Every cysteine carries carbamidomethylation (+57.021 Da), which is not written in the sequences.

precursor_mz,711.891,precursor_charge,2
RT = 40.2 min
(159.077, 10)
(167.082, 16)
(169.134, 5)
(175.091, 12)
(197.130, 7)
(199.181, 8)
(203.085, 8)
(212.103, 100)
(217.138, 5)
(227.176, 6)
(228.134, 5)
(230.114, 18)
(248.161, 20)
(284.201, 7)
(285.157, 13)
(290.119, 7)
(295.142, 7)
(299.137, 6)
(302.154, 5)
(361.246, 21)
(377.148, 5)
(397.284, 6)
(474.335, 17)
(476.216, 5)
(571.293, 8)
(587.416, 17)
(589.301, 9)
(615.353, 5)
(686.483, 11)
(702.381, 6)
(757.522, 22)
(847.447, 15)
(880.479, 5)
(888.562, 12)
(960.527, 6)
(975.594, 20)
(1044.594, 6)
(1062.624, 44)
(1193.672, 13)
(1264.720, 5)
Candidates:
  GTAMSSMAVLLLTK [near certain, 99%]
Modifications: none | Elemental formula: C61H111N15O19S2 | Backbone bonds with an ion: 11 of 13 | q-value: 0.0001 | Neutral mass: 1421.767 Da
Annotation:
248.161: y2
361.246: y3
474.335: y4
587.416: y5
686.483: y6
757.522: y7
888.562: y8
975.594: y9
1062.624: y10
1193.672: y11
159.077: b2
230.114: b3
212.103: b3-H2O
175.091: internal-AM-CO
199.181: internal-LL-CO
203.085: internal-AM
227.176: internal-LL
290.119: internal-AMS
302.154: internal-MAV
377.148: internal-AMSS
397.284: internal-AVLL

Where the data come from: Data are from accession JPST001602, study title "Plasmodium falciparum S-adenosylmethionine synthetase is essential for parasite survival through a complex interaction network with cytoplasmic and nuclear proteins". Conditions of this sample: organism: Plasmodium falciparum; strain: NF54; extract: streptavidin pull-down of biotinylated proteins; method: nanoLC-MS/MS Orbitrap Exploris 480 DDA positive mode. Digestion enzyme: trypsin. Precursors were fragmented using HCD.